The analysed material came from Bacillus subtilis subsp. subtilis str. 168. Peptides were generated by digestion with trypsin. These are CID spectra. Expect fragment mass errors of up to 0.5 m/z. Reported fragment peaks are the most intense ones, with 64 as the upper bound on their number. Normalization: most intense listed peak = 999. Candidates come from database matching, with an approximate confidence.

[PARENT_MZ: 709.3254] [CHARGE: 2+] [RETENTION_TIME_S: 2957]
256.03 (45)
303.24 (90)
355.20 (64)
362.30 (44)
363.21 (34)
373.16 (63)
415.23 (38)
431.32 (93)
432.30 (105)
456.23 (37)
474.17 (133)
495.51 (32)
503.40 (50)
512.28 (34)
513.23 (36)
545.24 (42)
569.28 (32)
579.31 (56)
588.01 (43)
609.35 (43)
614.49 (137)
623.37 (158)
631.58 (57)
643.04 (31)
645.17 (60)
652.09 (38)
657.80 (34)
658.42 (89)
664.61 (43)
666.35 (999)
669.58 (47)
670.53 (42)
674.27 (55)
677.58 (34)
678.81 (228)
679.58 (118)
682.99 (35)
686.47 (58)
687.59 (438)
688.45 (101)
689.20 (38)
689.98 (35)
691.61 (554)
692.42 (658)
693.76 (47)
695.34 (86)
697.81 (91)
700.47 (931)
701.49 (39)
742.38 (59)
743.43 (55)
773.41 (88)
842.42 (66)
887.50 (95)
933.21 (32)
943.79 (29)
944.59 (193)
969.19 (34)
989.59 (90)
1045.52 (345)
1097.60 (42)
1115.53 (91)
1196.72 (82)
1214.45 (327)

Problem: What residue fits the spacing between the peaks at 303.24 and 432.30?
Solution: Measured gap 129.06 versus residue mass 129.04: a match to glutamate (E).

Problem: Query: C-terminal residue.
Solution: It is lysine (K).

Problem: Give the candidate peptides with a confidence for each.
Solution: [Carbamyl]-ETVTGNDPEEVGK
Confidence: 0.85

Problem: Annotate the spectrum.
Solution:
* 303.24 = y3+
* 432.30 = y4+
* 658.42 = y6+
* 773.41 = y7+
* 887.50 = y8+
* 944.59 = y9+
* 1045.52 = y10+
* 623.37 = y12++
* 373.16 = b3+
* 474.17 = b4+
* 1115.53 = b10+
* 1214.45 = b11+
* 415.23 = y4-NH3+
* 614.49 = y12-H2O++
* 355.20 = b3-H2O+
* 456.23 = b4-H2O+
* 513.23 = b5-H2O+
* 742.38 = b7-H2O+
* 1097.60 = b10-H2O+
* 503.40 = a5+
* 700.47 = prec-H2O++